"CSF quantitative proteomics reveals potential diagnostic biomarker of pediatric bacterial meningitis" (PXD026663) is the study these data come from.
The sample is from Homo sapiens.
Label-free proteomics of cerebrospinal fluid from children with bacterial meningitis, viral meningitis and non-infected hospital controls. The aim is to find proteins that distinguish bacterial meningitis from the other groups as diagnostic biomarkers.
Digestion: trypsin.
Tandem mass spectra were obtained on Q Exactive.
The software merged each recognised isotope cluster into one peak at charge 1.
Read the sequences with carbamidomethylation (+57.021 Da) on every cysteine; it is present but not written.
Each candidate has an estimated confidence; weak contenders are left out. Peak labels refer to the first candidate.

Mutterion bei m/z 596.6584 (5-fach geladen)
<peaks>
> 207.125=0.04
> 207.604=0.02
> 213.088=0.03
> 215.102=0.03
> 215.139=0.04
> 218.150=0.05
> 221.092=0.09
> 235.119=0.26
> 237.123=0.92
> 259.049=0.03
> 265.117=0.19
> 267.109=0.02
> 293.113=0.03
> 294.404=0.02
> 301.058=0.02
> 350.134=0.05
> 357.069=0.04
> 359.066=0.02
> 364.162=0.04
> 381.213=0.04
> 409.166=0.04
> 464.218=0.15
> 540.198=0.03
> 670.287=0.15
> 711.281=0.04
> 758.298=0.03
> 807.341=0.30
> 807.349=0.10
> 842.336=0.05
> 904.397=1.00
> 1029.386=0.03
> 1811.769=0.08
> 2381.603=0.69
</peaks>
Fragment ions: y2 218.150; b10++ 670.287; y7 807.341
Sequences that fit:
1) TVCTYWEDFHSCTVTALTDCQEGAK (prob. 0.60)